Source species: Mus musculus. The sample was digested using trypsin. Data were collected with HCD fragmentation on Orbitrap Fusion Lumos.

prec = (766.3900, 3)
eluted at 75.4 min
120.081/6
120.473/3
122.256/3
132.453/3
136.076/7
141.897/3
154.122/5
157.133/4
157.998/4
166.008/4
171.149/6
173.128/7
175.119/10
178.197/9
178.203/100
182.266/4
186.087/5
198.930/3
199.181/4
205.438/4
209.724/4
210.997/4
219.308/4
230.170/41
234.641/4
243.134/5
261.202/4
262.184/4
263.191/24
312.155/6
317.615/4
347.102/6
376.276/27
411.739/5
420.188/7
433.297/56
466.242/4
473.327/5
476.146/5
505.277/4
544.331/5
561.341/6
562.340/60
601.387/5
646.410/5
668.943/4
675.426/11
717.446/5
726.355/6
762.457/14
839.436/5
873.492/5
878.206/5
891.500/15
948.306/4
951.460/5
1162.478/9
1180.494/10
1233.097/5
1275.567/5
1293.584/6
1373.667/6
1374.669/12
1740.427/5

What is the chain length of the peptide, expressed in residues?
The peptide has 20 residues.

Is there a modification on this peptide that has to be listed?
Yes, the peptide has carbamidomethylation on C7 and a TMT 6/10/11-plex tag on K20.

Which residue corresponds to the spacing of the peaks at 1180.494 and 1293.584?
Here the gap is 113.090, a match for leucine or isoleucine (L/I) with its residue mass of 113.084.

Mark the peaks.
y1 +K[+229.1629] at 376.28, y2 +G at 433.30, y3 +E at 562.34, y4 +I at 675.43, y5 +S at 762.46, y6 +E at 891.50, b3 +GAG at 186.09, b5 +AY at 420.19, b12 at 1180.49, b13 +L at 1293.58, y3-H2O at 544.33, y6-H2O at 873.49, b12-H2O at 1162.48, b13-H2O at 1275.57, int. C[+57.0215]GE at 347.10, int. C[+57.0215]GEE at 476.15, immonium Y at 136.08, tag ion at 230.17

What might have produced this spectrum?
GAGAYIC[+57.0215]GEETALIESIEGK[+229.1629]
Certainty: secure

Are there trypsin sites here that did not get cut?
There are none.

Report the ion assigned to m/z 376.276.
What appears at m/z 376.276 is y1, namely the last residue (K), charge 1+.

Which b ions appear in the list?
b3, b5, b12 and b13.